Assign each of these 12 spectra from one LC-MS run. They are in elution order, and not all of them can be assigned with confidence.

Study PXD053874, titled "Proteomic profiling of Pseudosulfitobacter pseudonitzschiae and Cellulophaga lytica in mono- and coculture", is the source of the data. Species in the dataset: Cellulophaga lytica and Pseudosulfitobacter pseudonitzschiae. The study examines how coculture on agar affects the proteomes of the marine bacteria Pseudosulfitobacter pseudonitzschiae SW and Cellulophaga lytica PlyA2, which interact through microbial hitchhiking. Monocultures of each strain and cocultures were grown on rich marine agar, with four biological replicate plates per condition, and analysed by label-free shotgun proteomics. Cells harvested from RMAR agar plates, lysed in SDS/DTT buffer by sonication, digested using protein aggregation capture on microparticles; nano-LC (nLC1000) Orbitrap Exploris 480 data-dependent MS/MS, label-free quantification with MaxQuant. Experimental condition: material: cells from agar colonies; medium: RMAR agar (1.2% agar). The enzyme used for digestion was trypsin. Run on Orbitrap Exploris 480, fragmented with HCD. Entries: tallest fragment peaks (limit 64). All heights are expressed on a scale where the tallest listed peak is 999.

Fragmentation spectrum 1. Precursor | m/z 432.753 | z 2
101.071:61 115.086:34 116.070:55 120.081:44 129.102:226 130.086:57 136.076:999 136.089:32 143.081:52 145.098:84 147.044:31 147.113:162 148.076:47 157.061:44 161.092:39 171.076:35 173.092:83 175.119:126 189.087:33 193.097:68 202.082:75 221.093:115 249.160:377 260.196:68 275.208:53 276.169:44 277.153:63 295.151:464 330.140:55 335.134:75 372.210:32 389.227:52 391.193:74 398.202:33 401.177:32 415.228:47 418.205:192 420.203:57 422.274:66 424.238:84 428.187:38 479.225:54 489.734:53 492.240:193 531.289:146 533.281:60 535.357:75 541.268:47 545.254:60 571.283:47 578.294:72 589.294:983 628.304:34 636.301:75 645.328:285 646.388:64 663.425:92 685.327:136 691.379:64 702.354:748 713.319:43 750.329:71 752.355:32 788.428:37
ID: SNQLFKK [90%]
Formula: C39H65N11O11
From protein: Amino acid carrier protein (Celly_0537, F0RA43)
Observed mass: 863.491 Da
Annotated peaks:
y(1)-H2O 129.102
y(1) 147.113
y(5) 663.425
parent-NH3^2 424.238
b(2) 202.082
y(4) 535.357
y(3) 422.274
y(5)-NH3 646.388
imm(Q) 101.071
y(1)-NH3 130.086
b(3) 330.140
y(2) 275.208
imm(F) 120.081
Likely co-fragmented peptide: YGNINER/2 at m/z 433.21, with y(1) 175.119, b(2) 221.093, b(3) 335.134, y(3) 418.205, y(4) 531.289, y(5) 645.328, y(6) 702.354

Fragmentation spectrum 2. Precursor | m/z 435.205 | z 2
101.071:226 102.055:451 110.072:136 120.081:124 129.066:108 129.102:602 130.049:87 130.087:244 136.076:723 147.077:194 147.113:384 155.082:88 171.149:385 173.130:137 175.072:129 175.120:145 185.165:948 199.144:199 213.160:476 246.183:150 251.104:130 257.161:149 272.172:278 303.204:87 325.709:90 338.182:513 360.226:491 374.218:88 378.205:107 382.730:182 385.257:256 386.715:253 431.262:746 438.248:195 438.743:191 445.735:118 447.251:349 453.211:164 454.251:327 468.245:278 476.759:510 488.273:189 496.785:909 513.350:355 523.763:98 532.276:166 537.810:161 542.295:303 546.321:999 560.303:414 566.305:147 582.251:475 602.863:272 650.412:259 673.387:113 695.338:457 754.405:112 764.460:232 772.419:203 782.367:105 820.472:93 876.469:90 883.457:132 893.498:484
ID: SSLEDYR [99%]
Formula: C36H56N10O15
From protein: DNA gyrase subunit A (gyrA, F0RHG5)
Observed mass: 868.395 Da
Annotated peaks:
imm(Y) 136.076
y(2) 338.182
y(4) 582.251
y(5) 695.338
imm(E) 102.055
a(2) 147.077
y(3) 453.211
y(1) 175.120
b(2) 175.072
y(6) 782.367
Likely co-fragmented peptide: KLKEGTDYQLEAGGVK/4 at m/z 434.74, with y(1) 147.113, y(2) 246.183, y(3) 303.204, y(4) 360.226, y(5) 431.262, y(6) 560.303, y(7) 673.387, b(7) 772.419

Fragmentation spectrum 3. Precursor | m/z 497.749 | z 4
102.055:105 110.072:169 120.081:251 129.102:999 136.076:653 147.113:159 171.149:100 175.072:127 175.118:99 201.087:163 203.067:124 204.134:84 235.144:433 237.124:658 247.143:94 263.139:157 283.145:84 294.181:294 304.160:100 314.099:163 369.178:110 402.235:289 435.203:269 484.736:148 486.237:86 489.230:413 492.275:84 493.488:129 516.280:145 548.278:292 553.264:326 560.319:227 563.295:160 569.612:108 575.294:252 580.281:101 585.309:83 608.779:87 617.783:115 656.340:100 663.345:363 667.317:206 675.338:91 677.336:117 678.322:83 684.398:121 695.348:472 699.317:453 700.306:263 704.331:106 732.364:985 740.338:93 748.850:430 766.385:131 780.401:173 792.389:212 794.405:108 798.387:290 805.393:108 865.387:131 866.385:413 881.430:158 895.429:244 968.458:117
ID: TYKVVYEHYQNKMER [99%]
Formula: C89H134N24O26S
From protein: Protein translocase subunit SecA (secA, F0RFD6)
Observed mass: 1986.967 Da
Annotated peaks:
a(2) 237.124
imm(Y) 136.076
y(10)^2 699.317
y(11)^2 748.850
y(8)^2 553.264
y(12)^2 798.387
y(3) 435.203
y(13)^3 575.294
imm(H) 110.072
y(4) 563.295
y(7)^2 484.736
parent-NH3^4 493.488
y(7) 968.458
y(5) 677.336
y(9)^2 617.783
y(8)^3 369.178
y(6) 805.393
b(11)-H2O^2 704.331
imm(E) 102.055
y(2) 304.160
y(1) 175.118
y(11)-NH3^2 740.338
y(9)-H2O^2 608.779
b(4) 492.275

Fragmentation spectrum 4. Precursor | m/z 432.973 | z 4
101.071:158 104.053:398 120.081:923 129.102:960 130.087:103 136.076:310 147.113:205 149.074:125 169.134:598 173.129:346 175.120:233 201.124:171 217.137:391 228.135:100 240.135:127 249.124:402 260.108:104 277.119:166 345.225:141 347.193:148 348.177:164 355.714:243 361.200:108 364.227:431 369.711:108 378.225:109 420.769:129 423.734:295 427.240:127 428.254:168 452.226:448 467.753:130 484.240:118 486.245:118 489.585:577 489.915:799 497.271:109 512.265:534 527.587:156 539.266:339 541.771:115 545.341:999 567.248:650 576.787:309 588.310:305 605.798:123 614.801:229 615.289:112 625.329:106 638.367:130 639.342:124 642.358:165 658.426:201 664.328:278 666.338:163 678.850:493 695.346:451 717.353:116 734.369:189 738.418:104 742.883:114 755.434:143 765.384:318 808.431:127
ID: LMQKEQYLKDGGYR [90%]
Formula: C76H121N21O23S
From protein: GDP-mannose 4,6-dehydratase (gmd, F0R9U1)
Observed mass: 1727.863 Da
Annotated peaks:
y(5) 567.248
y(11)^2 678.850
y(6) 695.346
y(4) 452.226
imm(M) 104.053
a(2) 217.137
y(13)^3 539.266
imm(Y) 136.076
y(1) 175.120
y(10)^2 614.801
y(12)-NH3^2 734.369
y(6)^2 348.177
imm(Q) 101.071
y(7) 808.431
b(10)^2 639.342
y(10)-H2O^2 605.798
y(8)^2 486.245
y(9)-NH3^2 541.771
y(12)^2 742.883
Likely co-fragmented peptide: KKEQQILSIGR/3 at m/z 433.93, with y(3) 345.225, y(5) 545.341, b(5) 642.358, y(6) 658.426

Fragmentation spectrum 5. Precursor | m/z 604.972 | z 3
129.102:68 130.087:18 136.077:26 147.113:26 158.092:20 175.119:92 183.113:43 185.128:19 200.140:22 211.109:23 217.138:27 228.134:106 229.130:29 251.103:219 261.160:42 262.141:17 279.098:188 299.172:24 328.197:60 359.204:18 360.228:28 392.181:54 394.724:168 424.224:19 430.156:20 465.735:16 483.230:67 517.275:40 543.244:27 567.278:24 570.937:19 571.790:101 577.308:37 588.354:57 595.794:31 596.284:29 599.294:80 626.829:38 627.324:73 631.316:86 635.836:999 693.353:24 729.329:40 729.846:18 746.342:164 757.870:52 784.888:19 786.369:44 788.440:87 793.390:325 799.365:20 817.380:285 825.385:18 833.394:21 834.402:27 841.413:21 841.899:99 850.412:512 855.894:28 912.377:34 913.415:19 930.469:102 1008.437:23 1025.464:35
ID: INAEDPRNDFRPSPGK [90%]
Formula: C77H121N25O26
From protein: Biotin carboxylase (Celly_1266, F0RGR5)
Observed mass: 1811.894 Da
Annotated peaks:
y(11)^2 635.836
y(15)^2 850.412
y(14)^2 793.390
y(7)^2 394.724
b(2) 228.134
y(15)-NH3^2 841.899
y(7) 788.440
parent-NH3^3 599.294
y(11)-NH3^2 627.324
y(1)-H2O 129.102
int. DPRN 483.230
y(13)^2 757.870
y(11)-H2O^2 626.829
b(9) 1025.464
b(5) 543.244
y(1) 147.113
b(3) 299.172
y(12)^2 693.353
y(15)^3 567.278
b(2)-NH3 211.109
b(9)-NH3 1008.437
a(2) 200.140
y(15)-H2O^2 841.413
int. NAED 430.156
b(15)-NH3^2 825.385
y(1)-NH3 130.087

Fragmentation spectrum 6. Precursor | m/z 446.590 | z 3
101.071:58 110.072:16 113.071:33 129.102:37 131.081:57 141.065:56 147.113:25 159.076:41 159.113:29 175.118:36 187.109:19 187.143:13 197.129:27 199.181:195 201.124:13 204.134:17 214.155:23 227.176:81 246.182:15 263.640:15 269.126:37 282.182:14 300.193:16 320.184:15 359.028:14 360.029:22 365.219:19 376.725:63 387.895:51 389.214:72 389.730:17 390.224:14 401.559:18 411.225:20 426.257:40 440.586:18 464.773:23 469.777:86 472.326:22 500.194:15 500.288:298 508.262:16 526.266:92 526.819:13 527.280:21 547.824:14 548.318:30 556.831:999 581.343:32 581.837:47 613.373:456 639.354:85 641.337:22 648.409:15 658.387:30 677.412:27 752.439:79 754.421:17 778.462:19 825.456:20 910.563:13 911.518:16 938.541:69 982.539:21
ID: GTQLSVLLHGQGK [99%]
Formula: C58H100N18O18
From protein: Kynureninase (kynU, F0RAN9)
Observed mass: 1336.748 Da
Annotated peaks:
y(5) 526.266
y(9)^2 469.777
y(6) 639.354
y(7) 752.439
y(4) 389.214
y(9) 938.541
y(7)^2 376.725
imm(Q) 101.071
a(2) 131.081
b(2)-H2O 141.065
y(11)-NH3^2 581.837
b(2) 159.076
y(8)^2 426.257
b(3)-H2O 269.126
y(1)-H2O 129.102
y(11)-H2O^2 581.343
y(1) 147.113
y(2)-NH3 187.109
parent-H2O^3 440.586
y(2) 204.134
int. LSV 300.193
imm(H) 110.072
y(6)^2 320.184
y(5)^2 263.640
int. LSV-H2O 282.182

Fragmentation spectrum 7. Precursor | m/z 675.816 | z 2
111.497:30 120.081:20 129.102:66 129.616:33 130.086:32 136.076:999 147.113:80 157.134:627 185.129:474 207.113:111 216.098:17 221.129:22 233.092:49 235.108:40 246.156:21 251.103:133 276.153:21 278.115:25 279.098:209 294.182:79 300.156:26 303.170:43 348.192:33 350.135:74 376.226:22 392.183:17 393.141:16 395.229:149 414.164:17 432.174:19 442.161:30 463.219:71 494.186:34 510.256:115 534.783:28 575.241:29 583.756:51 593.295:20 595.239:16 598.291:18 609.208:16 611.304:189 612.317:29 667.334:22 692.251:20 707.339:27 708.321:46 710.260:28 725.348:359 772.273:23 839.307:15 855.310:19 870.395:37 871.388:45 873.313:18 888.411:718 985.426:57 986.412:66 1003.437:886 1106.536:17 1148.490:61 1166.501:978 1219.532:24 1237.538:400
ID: LAYDYNTDTFK [99%]
Formula: C62H87N13O21
From protein: SusE outer membrane protein domain-containing protein (Celly_2431, F0RHI2)
Observed mass: 1349.617 Da
Annotated peaks:
imm(Y) 136.076
y(9) 1166.501
y(8) 1003.437
y(7) 888.411
a(2) 157.134
b(2) 185.129
y(10) 1237.538
y(6) 725.348
int. YD 279.098
y(5) 611.304
y(3) 395.229
int. YD-CO 251.103
y(4) 510.256
int. AY-CO 207.113
y(1) 147.113
y(2) 294.182
int. AYD 350.135
b(4) 463.219
y(1)-H2O 129.102
y(8)-NH3 986.412
y(9)-H2O 1148.490
y(8)-H2O 985.426
y(9)^2 583.756
y(6)-NH3 708.321
y(7)-NH3 871.388
int. AY 235.108
y(7)-H2O 870.395
int. DYNT 494.186
b(3) 348.192
y(1)-NH3 130.086
int. YDY 442.161
y(9)-NH3^2 575.241
y(6)-H2O 707.339
int. YN 278.115
y(10)-H2O 1219.532
imm(F) 120.081
y(5)-H2O 593.295
int. NTDT 432.174
int. NT 216.098
int. DYN 393.141

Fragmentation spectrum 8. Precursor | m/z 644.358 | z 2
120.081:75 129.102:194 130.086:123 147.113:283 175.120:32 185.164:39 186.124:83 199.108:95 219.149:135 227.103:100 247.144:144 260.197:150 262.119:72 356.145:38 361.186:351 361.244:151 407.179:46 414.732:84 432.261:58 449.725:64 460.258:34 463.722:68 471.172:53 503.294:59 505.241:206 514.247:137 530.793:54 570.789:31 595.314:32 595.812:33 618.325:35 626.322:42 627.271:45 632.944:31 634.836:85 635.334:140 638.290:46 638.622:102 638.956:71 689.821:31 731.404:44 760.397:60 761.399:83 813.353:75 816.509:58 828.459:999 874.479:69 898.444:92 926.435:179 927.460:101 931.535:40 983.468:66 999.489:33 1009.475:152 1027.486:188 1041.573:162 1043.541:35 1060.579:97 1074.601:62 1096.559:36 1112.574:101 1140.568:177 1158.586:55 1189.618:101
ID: VFNVPLDQVTR [99%]
Formula: C58H94N16O17
From protein: DNA polymerase I (polA, F0RC33)
Observed mass: 1286.701 Da
Annotated peaks:
y(7) 828.459
b(3) 361.186
y(9) 1041.573
b(2) 247.144
a(2) 219.149
y(7)^2 414.732
imm(F) 120.081
y(4) 503.294
a(4) 432.261
y(6) 731.404
b(10)-NH3 1096.559
y(5) 618.325
b(4) 460.258
y(1) 175.120

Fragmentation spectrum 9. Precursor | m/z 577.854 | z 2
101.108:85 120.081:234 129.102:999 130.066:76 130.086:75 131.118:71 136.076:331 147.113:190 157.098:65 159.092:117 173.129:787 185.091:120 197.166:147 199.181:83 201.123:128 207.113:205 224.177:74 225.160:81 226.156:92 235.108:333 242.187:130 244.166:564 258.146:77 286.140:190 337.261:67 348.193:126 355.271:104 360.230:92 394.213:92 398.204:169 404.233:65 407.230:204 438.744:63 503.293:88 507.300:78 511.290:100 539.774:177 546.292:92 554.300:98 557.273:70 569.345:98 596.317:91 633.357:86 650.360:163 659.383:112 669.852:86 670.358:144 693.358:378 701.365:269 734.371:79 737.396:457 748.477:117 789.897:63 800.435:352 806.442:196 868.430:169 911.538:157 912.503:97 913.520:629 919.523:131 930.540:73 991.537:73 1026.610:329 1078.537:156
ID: KLIVFFYPK [99%]
Formula: C61H91N11O11
From protein: thioredoxin-dependent peroxiredoxin (Celly_2734, F0RAI8)
Observed mass: 1153.693 Da
Annotated peaks:
y(1)-H2O 129.102
y(7) 913.520
y(2) 244.166
y(6) 800.435
imm(Y) 136.076
y(8) 1026.610
y(5) 701.365
imm(F) 120.081
y(3) 407.230
y(1) 147.113
b(7) 911.538
b(2) 242.187
b(6) 748.477
b(3) 355.271
parent-NH3^2 569.345
y(4) 554.300
int. VFF 394.213
y(2)-H2O 226.156
int. IVF 360.230
a(1) 101.108
b(2)-NH3 225.160
int. IVFF 507.300
y(1)-NH3 130.086
b(2)-H2O 224.177
int. VFFY 557.273
b(3)-H2O 337.261
Likely co-fragmented peptide: YALIFGNEVK/2 at m/z 577.32, with b(2) 235.108, b(3) 348.193, y(5) 546.292, y(6) 693.358, y(7) 806.442, y(8) 919.523

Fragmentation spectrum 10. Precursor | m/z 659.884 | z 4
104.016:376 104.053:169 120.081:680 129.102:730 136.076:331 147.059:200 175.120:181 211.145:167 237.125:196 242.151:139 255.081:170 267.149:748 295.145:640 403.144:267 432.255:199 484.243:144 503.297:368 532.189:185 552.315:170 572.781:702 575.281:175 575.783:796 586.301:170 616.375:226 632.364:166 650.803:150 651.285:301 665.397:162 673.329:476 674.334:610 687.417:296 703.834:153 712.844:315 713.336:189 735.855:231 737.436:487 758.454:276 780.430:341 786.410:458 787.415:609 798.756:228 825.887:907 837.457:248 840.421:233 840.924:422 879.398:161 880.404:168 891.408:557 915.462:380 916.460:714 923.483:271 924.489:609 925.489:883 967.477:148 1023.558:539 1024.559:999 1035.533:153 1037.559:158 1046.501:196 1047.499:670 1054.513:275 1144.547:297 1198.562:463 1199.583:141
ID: LSEKEYTALKPLILEKDIYTLR [90%]
Formula: C122H202N28O36
From protein: Amidase (Celly_0477, F0R9J0)
Observed mass: 2635.507 Da
Annotated peaks:
y(12)^2 737.436
y(6) 780.430
imm(Y) 136.076
y(1) 175.120
y(4) 552.315
y(10)^2 632.364
y(5) 665.397
y(8) 1037.559
b(9) 1035.533
Likely co-fragmented peptide: RADGNPNTHAFVGSPEMVAAIAISGR/4 at m/z 660.34, with y(4) 432.255, y(6) 616.375, y(7) 687.417, y(8) 758.454

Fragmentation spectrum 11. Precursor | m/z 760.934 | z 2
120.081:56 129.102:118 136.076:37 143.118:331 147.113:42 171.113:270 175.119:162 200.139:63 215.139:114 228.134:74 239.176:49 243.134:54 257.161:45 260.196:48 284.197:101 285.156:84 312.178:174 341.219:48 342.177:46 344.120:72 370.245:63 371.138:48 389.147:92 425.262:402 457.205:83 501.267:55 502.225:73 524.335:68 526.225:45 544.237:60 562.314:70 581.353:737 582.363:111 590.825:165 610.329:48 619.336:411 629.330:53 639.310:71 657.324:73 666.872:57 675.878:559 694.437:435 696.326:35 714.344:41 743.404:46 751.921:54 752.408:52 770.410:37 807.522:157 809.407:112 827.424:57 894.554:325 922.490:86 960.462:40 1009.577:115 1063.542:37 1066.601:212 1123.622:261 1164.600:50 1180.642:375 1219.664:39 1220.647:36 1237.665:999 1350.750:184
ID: [+42.0106]-KLLTPVLEHVC[+71.0371]R [55%]; K[+42.0106]LLTPVLEHVC[+71.0371]R [25%]
Observed mass: 1519.853 Da
Annotated peaks (first sequence):
y(10) 1237.665
y(11)^2 675.878
b(6) 694.437
y(10)^2 619.336
a(1) 143.118
b(1) 171.113
y(11) 1350.750
y(1) 175.119
b(7) 807.522
int. LT 215.139
y(6)-H2O 809.407
b(2) 284.197
y(6) 827.424
y(11)-H2O^2 666.872
parent-H2O^2 751.921
int. LE 243.134
parent-NH3^2 752.408
y(10)-H2O^2 610.329
y(5) 714.344
y(10)-H2O 1219.664
y(10)-NH3 1220.647
y(5)-H2O 696.326

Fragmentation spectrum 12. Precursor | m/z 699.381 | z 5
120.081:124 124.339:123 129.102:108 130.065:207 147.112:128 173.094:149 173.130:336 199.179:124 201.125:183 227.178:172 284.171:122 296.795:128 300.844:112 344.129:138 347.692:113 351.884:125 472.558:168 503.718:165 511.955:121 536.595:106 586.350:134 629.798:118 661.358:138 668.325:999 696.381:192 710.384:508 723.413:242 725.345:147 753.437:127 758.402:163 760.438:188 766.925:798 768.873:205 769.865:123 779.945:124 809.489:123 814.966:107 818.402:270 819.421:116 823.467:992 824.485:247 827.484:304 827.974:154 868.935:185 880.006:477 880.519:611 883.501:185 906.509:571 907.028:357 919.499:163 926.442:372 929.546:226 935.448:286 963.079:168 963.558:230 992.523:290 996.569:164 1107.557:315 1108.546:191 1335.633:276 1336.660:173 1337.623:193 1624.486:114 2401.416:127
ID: TVSENLIKHSPNVILIVVSNPMDTMTYLVHK [90%]
Formula: C156H258N40O46S2
From protein: Malate dehydrogenase (mdh, F0RGC3)
Observed mass: 3491.869 Da
Annotated peaks:
y(11)^2 668.325
b(15)^2 823.467
b(14)^2 766.925
b(13)^2 710.384
b(16)^2 880.006
a(2) 173.130
y(9) 1107.557
y(8) 992.523
y(11) 1335.633
y(14)^2 818.402
b(17)^2 929.546
y(13)^2 768.873
y(6) 760.438
b(2) 201.125
b(14)-NH3^2 758.402
y(12)^2 725.345
int. PMD 344.129
y(1) 147.112
y(2) 284.171
y(1)-H2O 129.102
b(15)-NH3^2 814.966